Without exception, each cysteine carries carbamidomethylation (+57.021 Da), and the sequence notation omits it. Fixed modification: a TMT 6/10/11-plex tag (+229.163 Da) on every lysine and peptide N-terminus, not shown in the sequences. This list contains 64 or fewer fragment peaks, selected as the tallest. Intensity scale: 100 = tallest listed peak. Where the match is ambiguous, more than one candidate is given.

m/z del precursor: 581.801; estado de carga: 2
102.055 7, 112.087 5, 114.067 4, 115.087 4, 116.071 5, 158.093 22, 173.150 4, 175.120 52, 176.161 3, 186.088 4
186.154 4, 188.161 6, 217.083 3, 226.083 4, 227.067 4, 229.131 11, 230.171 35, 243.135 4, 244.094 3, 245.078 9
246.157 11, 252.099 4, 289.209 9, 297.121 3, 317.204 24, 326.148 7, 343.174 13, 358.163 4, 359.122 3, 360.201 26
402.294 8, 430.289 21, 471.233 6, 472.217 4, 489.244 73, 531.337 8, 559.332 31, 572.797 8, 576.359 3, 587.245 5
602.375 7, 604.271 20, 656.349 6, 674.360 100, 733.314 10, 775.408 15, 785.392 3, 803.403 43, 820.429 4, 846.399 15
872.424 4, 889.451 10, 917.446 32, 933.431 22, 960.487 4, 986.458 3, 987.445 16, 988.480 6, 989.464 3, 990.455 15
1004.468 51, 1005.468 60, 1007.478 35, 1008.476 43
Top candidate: SLEDENAR
Chance of being right: 99%
Runners-up: none close
Mods: only the fixed ones
Formula: C44[13C]4H80N13[15N]O19
Share of listed intensity explained: 69%
Bonds covered: 7 of 7
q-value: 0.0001
Protein: Initiation-control protein YabA (Dhaf_0063, B8FY27)
Position in protein: 31-38
Species: Desulfitobacterium hafniense
Observed mass: 1161.587 Da
Stretches of unproven order: none
Peak assignments: 102.055 [imm. E], 112.087 [imm. R-NH3], 158.093 [y1-NH3], 175.120 [y1], 186.088 [int(NA)], 217.083 [int(ED-CO)], 226.083 [int(EN-H2O)], 227.067 [int(ED-H2O)], 229.131 [y2-NH3], 230.171 [cleaved tag], 243.135 [int(LE)], 244.094 [int(EN)], 245.078 [int(ED)], 246.157 [y2], 289.209 [a1], 317.204 [b1], 343.174 [y3-NH3], 358.163 [int(LED)], 359.122 [int(DEN)], 360.201 [y3], 402.294 [a2], 430.289 [b2], 471.233 [y4-H2O], 472.217 [y4-NH3], 489.244 [y4], 531.337 [a3], 559.332 [b3], 572.797 [precursor-H2O^2], 587.245 [y5-NH3], 604.271 [y5], 656.349 [b4-H2O], 674.360 [b4], 733.314 [y6], 775.408 [a5], 785.392 [b5-H2O], 803.403 [b5], 846.399 [y7], 889.451 [a6], 917.446 [b6], 960.487 [a7], 988.480 [b7]

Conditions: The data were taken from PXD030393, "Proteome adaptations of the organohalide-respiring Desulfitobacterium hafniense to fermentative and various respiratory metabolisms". This sample is of Desulfitobacterium hafniense DCB-2 origin. Sample details: strain: DCB-2; material: cells; extract: OFF-Gel peptide fraction; fraction: 01. Digestion protease: trypsin. The spectra come from Orbitrap Fusion Lumos, and fragmentation was by HCD.